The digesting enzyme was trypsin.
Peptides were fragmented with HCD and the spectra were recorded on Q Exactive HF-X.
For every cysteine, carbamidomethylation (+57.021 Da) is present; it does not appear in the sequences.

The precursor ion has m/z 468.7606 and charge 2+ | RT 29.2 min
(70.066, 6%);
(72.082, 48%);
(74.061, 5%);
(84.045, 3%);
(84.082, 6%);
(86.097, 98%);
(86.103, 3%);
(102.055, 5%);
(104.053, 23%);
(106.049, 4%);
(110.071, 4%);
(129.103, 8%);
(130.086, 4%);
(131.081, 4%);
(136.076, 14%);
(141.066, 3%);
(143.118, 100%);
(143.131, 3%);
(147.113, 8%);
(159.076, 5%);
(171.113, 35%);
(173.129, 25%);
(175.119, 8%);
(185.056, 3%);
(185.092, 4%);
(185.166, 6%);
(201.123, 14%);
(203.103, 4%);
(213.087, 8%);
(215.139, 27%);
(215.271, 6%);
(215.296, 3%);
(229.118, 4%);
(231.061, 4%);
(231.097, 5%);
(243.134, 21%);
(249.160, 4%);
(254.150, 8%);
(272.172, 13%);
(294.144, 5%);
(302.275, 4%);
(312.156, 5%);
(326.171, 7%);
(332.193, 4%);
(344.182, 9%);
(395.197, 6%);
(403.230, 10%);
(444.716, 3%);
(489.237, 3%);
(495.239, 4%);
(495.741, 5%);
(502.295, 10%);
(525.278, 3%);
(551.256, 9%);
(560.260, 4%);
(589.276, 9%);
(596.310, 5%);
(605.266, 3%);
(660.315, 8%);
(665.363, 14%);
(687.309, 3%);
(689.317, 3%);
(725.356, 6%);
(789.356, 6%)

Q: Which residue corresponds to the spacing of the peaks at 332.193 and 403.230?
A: A residue mass of 71.037, that of alanine (A), matches the observed gap of 71.037.

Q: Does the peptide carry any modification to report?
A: Modifications to report: none.

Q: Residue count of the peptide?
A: 9 amino acid residues.

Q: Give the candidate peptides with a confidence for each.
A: GTIYVANAK (prob. 99%)

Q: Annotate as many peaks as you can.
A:
86.097,imm. L/I
72.082,imm. V
136.076,imm. Y
201.123,y2-NH3
665.363,y6
502.295,y5
403.230,y4
254.150,b3-H2O
129.103,y1-H2O
147.113,y1
84.082,imm. K-NH3
159.076,b2
74.061,imm. T
130.086,y1-NH3
332.193,y3
131.081,a2
141.066,b2-H2O

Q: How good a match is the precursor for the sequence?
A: The expected m/z is 468.7611, making the error -1.0 ppm.

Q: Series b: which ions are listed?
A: b2.

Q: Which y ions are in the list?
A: y1, y3, y4, y5 and y6.